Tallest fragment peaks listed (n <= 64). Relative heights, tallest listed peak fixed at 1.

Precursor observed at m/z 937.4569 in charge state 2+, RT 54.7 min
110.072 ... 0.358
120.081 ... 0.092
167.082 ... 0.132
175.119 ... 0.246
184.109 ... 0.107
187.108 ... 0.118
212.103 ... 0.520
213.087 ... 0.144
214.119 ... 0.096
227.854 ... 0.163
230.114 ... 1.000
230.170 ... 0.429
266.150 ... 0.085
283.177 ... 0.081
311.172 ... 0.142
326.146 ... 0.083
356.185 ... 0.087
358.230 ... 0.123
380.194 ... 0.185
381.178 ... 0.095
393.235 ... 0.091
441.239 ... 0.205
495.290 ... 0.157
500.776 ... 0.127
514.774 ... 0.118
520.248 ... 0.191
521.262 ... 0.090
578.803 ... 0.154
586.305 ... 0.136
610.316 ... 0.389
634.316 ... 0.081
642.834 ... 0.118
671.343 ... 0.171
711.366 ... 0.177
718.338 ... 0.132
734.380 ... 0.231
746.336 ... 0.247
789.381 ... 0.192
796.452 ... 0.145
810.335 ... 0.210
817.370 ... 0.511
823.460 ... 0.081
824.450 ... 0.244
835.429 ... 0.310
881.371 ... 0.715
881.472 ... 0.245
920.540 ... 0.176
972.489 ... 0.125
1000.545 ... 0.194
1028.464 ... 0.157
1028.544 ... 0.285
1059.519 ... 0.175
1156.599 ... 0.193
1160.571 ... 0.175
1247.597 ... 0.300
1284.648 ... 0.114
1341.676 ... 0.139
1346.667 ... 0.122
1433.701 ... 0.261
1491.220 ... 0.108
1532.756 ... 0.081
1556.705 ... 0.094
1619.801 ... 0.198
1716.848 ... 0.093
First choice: (+229.16)-QHDTLGFQQGVGM(+15.99)PN, probability 99%
Mods: a TMT 6/10/11-plex tag on the N-terminus and oxidation on M13
Theoretical neutral mass: 1872.8991 Da
Source protein: Cytochrome c oxidase assembly factor 7 homolog (Coa7, Q9W5N0)
Measured neutral mass: 1872.899 Da
Residues whose order the peaks leave open: V11-M13, P14-N15
Ions assigned: 230.114 y2; 358.230 b1; 495.290 b2; 610.316 b3; 711.366 b4; 824.450 b5; 881.472 b6; 1028.544 b7; 514.774 b7^2+; 1156.599 b8; 578.803 b8^2+; 1284.648 b9; 642.834 b9^2+; 1341.676 b10; 671.343 b10^2+; 212.103 y2-H2O; 213.087 y2-NH3; 634.316 b9-NH3^2+; 796.452 a5; 1000.545 a7; 214.119 int GVG; 110.072 H immonium; 120.081 F immonium; 230.170 tag ion

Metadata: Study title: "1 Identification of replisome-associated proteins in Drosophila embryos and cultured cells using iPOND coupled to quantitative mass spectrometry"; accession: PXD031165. Organism of origin: Drosophila melanogaster. Conditions of this sample: extract: iPOND streptavidin pull-down of EdU-labelled nascent chromatin; multiplexed conditions: EdU pulse and thymidine chase replicates. Proteolysis: trypsin. The technique used to fragment the peptides was HCD.